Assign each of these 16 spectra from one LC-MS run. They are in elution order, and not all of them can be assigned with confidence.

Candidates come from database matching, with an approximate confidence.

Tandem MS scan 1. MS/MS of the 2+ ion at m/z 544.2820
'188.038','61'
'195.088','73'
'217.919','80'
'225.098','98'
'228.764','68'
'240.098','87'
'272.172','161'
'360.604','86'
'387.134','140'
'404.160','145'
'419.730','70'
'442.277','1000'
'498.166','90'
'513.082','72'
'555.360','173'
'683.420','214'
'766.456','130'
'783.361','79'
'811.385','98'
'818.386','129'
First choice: EQM[Oxidation]QIPVAR, probability 0.90
Peak annotations: [(442.277, "y4"), (683.420, "y6"), (555.360, "y5"), (404.160, "internal QM[Oxidation]Q"), (387.134, "b3-H2O"), (766.456, "y7-CH4SO"), (240.098, "b2-H2O")]

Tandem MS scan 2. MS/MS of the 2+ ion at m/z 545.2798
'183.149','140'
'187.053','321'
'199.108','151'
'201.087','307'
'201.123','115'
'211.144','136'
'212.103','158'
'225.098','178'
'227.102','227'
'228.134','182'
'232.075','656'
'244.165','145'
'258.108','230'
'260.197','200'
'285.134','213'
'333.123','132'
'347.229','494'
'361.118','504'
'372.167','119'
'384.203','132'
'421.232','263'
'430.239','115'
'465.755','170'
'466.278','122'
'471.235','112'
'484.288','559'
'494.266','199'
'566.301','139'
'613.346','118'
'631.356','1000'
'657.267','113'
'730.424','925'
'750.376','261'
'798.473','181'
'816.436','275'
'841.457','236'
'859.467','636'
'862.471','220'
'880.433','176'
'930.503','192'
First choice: LPEPSPLEHA, probability 0.90
Peak annotations: [(750.376, "y7"), (183.149, "a2"), (566.301, "y5"), (211.144, "b2")]

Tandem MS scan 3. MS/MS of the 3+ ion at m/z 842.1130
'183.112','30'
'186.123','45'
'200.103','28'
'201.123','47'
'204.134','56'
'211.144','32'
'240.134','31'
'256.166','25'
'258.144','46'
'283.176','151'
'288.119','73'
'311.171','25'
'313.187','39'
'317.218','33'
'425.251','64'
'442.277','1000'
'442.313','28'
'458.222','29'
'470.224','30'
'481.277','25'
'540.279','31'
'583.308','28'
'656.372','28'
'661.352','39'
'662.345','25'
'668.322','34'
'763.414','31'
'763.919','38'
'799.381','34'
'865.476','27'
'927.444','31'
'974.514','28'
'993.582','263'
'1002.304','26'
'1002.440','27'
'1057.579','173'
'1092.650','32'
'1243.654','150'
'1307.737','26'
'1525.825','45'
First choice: VGVTADISAANPGKPTAAEITDQIGK, probability 0.90
Peak annotations: [(1243.654, "y12"), (204.134, "y2"), (1525.825, "y15"), (186.123, "y2-H2O"), (661.352, "y6"), (763.919, "y15 2+ isotope"), (317.218, "y3"), (763.414, "y15 2+"), (974.514, "y9"), (256.166, "b3")]

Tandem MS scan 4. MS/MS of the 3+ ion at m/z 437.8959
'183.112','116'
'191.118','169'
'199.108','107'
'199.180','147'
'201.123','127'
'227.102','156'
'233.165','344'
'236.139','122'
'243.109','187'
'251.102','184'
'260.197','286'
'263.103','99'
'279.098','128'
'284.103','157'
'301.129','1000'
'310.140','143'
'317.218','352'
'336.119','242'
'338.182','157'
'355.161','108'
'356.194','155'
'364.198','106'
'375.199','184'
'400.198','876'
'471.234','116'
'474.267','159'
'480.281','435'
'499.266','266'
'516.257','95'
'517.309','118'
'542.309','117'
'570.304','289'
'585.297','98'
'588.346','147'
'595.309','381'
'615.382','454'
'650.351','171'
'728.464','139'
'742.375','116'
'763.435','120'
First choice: YHVVAFDYGIK, probability 0.99
Peak annotations: [(301.129, "b2"), (400.198, "b3"), (480.281, "y4"), (595.309, "y5"), (317.218, "y3"), (570.304, "b5"), (260.197, "y2"), (499.266, "b4"), (336.119, "internal DYG"), (251.102, "internal DY-CO"), (279.098, "internal DY"), (542.309, "a5"), (742.375, "y6"), (263.103, "internal FD")]

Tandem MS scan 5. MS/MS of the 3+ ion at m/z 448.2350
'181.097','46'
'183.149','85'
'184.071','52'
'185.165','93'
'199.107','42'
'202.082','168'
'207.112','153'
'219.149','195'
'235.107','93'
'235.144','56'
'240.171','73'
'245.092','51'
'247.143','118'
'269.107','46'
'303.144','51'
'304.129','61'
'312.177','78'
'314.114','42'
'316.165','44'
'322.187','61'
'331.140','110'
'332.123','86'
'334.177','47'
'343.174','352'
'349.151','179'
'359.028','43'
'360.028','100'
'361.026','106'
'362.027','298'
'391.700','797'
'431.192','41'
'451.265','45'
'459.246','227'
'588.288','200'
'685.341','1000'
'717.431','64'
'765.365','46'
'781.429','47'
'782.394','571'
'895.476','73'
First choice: NSFVLPPEFHR, probability 0.99
Peak annotations: [(685.341, "y5"), (391.700, "y6 2+"), (782.394, "y6"), (343.174, "y5 2+"), (459.246, "y3"), (588.288, "y4"), (219.149, "internal FV-CO"), (349.151, "b3"), (202.082, "b2"), (207.112, "internal SF-CO"), (247.143, "internal FV"), (331.140, "b3-H2O"), (235.107, "internal SF"), (332.123, "b3-NH3"), (312.177, "y2"), (895.476, "y7"), (184.071, "b2-H2O"), (334.177, "internal SFV"), (765.365, "y6-NH3"), (316.165, "internal SFV-H2O"), (431.192, "b4-NH3")]

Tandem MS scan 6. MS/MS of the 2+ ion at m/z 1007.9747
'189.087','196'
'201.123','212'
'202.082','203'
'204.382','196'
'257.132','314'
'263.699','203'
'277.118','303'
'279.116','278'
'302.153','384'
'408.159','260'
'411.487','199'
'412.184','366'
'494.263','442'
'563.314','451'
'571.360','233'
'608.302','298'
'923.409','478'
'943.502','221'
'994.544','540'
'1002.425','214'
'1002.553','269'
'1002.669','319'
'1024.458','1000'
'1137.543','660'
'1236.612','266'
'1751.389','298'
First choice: VAMFENSVITGEENFAEK, probability 0.90
Peak annotations: [(1024.458, "y9"), (1137.543, "y10"), (923.409, "y8"), (494.263, "y4"), (302.153, "b3"), (277.118, "internal FE"), (608.302, "y5"), (279.116, "internal MF"), (1236.612, "y11"), (408.159, "internal MFE"), (202.082, "internal NS")]

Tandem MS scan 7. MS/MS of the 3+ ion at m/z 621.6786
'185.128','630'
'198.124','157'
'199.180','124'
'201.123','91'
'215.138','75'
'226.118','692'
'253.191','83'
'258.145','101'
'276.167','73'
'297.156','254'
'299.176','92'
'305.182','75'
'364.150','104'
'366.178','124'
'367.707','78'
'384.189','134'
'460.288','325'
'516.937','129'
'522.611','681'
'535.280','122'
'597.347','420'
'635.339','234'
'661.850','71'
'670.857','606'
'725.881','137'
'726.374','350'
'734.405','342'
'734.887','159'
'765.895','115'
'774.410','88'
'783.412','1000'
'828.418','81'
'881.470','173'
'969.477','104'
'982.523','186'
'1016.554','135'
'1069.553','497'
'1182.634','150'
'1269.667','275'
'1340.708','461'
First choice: ALIPQASLSTFHHALTR, probability 0.99
Peak annotations: [(783.412, "y14 2+"), (226.118, "internal PQ"), (522.611, "y14 3+"), (185.128, "b2"), (670.857, "y12 2+"), (1069.553, "y9"), (1340.708, "y12"), (597.347, "y5"), (726.374, "y13-NH3 2+"), (734.405, "y6"), (460.288, "y4"), (1269.667, "y11"), (297.156, "internal PQA"), (635.339, "y11 2+"), (982.523, "y8"), (881.470, "y7"), (734.887, "y13 2+"), (198.124, "internal PQ-CO"), (1182.634, "y10"), (725.881, "y13-H2O 2+"), (384.189, "internal PQAS"), (535.280, "y9 2+"), (299.176, "y5 2+"), (201.123, "internal SL"), (774.410, "y14-H2O 2+"), (367.707, "y6 2+"), (215.138, "internal LT"), (276.167, "y2"), (661.850, "y12-H2O 2+")]

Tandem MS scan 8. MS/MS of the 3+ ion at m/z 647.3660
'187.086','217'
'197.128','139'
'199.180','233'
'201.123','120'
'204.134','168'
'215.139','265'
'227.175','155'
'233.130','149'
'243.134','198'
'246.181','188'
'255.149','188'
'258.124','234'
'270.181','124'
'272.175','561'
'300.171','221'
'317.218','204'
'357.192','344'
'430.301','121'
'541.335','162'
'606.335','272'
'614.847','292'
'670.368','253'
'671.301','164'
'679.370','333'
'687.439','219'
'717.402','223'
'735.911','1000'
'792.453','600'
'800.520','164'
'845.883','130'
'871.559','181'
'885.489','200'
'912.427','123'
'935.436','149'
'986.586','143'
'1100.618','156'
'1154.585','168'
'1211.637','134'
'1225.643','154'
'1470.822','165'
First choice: VAWILEQNDAIKEIAVK, probability 0.99
Peak annotations: [(735.911, "y13 2+"), (792.453, "y14 2+"), (272.175, "internal WI-CO"), (357.192, "b3"), (679.370, "y12 2+"), (614.847, "y11 2+"), (606.335, "y11-NH3 2+"), (215.139, "internal LE-CO"), (670.368, "y12-H2O 2+"), (258.124, "internal AW"), (199.180, "internal IL-CO"), (300.171, "internal WI"), (687.439, "y6"), (317.218, "y3"), (885.489, "y15 2+"), (243.134, "internal LE"), (246.181, "y2"), (871.559, "y8"), (1470.822, "y13"), (800.520, "y7"), (541.335, "y5-H2O"), (1100.618, "y10"), (227.175, "internal IL"), (986.586, "y9"), (430.301, "y4")]

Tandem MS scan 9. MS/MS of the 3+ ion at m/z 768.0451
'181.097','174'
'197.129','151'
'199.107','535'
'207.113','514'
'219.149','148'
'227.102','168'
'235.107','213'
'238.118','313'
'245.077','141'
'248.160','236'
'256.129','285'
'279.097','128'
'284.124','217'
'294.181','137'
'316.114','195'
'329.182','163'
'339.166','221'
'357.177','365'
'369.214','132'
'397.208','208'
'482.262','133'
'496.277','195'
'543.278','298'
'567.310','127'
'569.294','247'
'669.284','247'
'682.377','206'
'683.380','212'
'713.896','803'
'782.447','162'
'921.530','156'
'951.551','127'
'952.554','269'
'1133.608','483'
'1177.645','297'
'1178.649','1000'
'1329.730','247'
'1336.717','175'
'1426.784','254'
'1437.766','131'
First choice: AYYDEAYPPVPDKATLFWR, probability 0.90
Peak annotations: [(713.896, "y12 2+"), (207.113, "a2"), (1133.608, "y9"), (1426.784, "y12"), (1329.730, "y11"), (235.107, "b2"), (316.114, "internal DEA"), (921.530, "y7"), (294.181, "internal PPV"), (567.310, "y9 2+")]

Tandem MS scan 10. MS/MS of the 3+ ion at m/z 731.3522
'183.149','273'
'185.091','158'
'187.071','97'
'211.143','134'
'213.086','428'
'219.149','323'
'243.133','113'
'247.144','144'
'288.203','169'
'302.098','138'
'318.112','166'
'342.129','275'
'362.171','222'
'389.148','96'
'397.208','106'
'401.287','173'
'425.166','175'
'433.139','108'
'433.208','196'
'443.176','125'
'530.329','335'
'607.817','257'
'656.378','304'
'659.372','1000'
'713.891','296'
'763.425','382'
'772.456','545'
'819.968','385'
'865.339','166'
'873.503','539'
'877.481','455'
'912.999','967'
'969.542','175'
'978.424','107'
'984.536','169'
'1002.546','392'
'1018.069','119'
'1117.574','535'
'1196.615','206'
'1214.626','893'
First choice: FVDAMADDLPDETIEEIIR, probability 0.99
Peak annotations: [(659.372, "y5"), (1214.626, "y10"), (772.456, "y6"), (873.503, "y7"), (1117.574, "y9"), (213.086, "internal PD"), (1002.546, "y8"), (530.329, "y4"), (219.149, "a2"), (342.129, "internal PDE"), (183.149, "internal LP-CO"), (607.817, "y10 2+"), (362.171, "b3"), (1196.615, "y10-H2O"), (433.208, "b4"), (401.287, "y3"), (984.536, "y8-H2O"), (288.203, "y2"), (318.112, "internal DAM"), (865.339, "b8"), (185.091, "internal PD-CO"), (247.144, "b2"), (302.098, "internal ADD"), (211.143, "internal LP"), (443.176, "internal PDET"), (243.133, "internal IE"), (433.139, "internal MADD"), (978.424, "b9"), (187.071, "internal DA"), (389.148, "internal DAMA")]

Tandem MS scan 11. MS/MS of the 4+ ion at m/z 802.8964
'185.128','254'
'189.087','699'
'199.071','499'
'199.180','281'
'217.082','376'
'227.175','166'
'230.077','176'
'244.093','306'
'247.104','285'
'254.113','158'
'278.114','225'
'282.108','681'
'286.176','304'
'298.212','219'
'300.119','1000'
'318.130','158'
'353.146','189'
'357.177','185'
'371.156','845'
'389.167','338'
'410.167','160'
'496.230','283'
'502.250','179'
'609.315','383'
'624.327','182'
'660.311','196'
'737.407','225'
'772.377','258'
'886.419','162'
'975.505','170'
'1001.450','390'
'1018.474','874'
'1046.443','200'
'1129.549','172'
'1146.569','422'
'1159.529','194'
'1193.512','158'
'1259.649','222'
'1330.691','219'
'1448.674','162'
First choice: DTTAIIASWEKDEAEFAAIKPNFHLYNN, probability 0.90
Peak annotations: [(300.119, "b3-H2O"), (1018.474, "y8"), (371.156, "b4-H2O"), (189.087, "a2"), (199.071, "b2-H2O"), (1146.569, "y9"), (1001.450, "y8-NH3"), (609.315, "internal PNFHL"), (217.082, "b2"), (389.167, "b4"), (286.176, "internal TAI"), (247.104, "y2"), (496.230, "internal PNFH"), (199.180, "internal II-CO"), (772.377, "internal PNFHLY"), (185.128, "internal AI"), (278.114, "internal YN"), (1259.649, "y10"), (298.212, "internal AII"), (1330.691, "y11"), (660.311, "y5"), (502.250, "b5"), (230.077, "y2-NH3"), (1129.549, "y9-NH3"), (227.175, "internal II"), (410.167, "y3"), (318.130, "b3")]

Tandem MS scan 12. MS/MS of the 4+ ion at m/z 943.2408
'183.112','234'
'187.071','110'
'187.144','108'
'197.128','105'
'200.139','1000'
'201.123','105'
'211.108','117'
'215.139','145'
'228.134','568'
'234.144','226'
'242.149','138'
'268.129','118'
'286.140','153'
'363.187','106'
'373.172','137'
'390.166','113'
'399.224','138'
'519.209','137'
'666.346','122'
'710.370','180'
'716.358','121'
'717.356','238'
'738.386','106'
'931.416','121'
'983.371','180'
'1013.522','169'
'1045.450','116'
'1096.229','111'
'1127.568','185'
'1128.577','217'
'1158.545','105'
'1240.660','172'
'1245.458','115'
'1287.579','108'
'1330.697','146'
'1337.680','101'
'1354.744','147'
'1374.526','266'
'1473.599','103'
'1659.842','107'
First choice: NLSGIDPSTLVKPAENLITM[Oxidation]TDIKSEYIAYLESK, probability 0.60
Peak annotations: [(200.139, "a2"), (228.134, "b2"), (234.144, "y2"), (710.370, "y6"), (286.140, "internal GID"), (1330.697, "y11"), (399.224, "internal PSTL"), (373.172, "internal SGID"), (211.108, "b2-NH3"), (1659.842, "y14"), (363.187, "y3")]

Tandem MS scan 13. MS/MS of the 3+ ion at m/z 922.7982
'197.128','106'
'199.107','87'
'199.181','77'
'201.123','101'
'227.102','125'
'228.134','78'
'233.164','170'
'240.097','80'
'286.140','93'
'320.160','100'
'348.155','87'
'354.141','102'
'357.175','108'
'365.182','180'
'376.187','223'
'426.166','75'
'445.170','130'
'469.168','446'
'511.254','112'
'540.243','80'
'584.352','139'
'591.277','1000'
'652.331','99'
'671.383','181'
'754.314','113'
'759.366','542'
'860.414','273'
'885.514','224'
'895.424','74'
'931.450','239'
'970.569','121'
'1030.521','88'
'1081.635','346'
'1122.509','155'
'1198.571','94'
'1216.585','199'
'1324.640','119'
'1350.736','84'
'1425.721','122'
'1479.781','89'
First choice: [Gln->pyro-Glu]-QQNDVWSIGLYEGPDPVTLSPAAGIR, probability 0.90
Peak annotations: [(469.168, "b4"), (1081.635, "y11"), (885.514, "y9"), (671.383, "y7"), (584.352, "y6"), (754.314, "b6"), (354.141, "b3"), (1479.781, "y15"), (1350.736, "y14"), (240.097, "b2")]

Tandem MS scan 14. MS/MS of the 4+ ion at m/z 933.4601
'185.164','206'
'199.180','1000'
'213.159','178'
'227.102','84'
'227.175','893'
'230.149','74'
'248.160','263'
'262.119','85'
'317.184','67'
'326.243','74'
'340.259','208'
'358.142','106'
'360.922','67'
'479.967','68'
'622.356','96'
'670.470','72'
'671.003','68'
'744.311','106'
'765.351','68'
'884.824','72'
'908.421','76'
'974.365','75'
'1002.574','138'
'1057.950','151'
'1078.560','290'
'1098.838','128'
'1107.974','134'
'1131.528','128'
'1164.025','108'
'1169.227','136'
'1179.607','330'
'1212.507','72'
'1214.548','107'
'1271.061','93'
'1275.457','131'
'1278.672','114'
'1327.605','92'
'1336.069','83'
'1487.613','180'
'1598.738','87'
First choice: LIIVVDDEDREDEGDFIAAAEHVTPEMVNFITK, probability 0.90
Peak annotations: [(199.180, "a2"), (227.175, "b2"), (1179.607, "y10"), (1078.560, "y9"), (248.160, "y2"), (340.259, "b3"), (185.164, "internal IV-CO"), (213.159, "internal IV"), (1278.672, "y11"), (358.142, "internal PEM"), (622.356, "y5"), (1598.738, "b14"), (262.119, "internal NF"), (227.102, "internal PE"), (326.243, "internal IIV"), (230.149, "y2-H2O")]

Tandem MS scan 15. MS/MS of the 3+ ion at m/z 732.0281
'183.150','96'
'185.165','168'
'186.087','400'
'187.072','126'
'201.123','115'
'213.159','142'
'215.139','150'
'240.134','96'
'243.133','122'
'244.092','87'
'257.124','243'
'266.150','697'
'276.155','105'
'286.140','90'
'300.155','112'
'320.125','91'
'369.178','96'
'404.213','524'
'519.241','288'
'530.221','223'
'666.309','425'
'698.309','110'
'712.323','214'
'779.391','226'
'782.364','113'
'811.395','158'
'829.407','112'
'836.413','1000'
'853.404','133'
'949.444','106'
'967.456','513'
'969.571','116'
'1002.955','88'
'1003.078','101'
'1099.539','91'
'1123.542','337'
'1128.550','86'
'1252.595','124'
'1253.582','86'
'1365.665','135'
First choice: NAASADISVIEGVMGLFDGAEK, probability 0.99
Peak annotations: [(836.413, "y8"), (404.213, "y4"), (967.456, "y9"), (666.309, "y6"), (186.087, "b2"), (1123.542, "y11"), (519.241, "y5"), (257.124, "b3"), (779.391, "y7"), (530.221, "b6"), (712.323, "b8-H2O"), (185.165, "internal VI-CO"), (811.395, "b9-H2O"), (215.139, "internal IE-CO"), (213.159, "internal VI"), (1365.665, "y13"), (187.072, "internal AD"), (1252.595, "y12"), (243.133, "internal IE"), (201.123, "internal IS"), (829.407, "b9"), (300.155, "internal ADI"), (949.444, "y9-H2O"), (276.155, "y2"), (320.125, "internal FDG"), (286.140, "internal EGV"), (244.092, "internal DGA"), (1128.550, "b12")]

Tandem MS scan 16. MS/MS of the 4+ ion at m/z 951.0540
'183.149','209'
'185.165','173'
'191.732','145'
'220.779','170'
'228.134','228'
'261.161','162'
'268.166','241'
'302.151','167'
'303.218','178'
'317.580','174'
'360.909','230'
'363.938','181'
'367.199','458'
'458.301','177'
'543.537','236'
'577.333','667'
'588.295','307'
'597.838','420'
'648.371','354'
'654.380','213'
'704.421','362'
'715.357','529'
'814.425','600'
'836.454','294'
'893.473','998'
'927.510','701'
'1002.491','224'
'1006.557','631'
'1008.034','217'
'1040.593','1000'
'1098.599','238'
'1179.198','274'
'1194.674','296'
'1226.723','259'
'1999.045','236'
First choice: MFSLHVVLLPGLVMLVLAAHLTLVQVLGTSAPIGYK, probability 0.90
Peak annotations: [(1040.593, "b9"), (893.473, "y9"), (927.510, "b8"), (577.333, "y5"), (1006.557, "y10"), (814.425, "b7"), (715.357, "b6"), (367.199, "y3"), (597.838, "b11 2+"), (648.371, "y6"), (1194.674, "b11"), (836.454, "y8"), (268.166, "internal LPG"), (228.134, "internal VQ"), (654.380, "b12 2+")]

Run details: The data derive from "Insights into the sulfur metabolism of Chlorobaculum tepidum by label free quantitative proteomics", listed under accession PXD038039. This one is from Chlorobaculum tepidum TLS. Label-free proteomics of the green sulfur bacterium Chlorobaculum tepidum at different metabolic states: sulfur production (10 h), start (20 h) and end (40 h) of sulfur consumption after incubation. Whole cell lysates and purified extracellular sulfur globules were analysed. Experimental condition: material: whole cell lysate; time: 20 hours post incubation. Digestion was done with trypsin. The fragments were produced by HCD.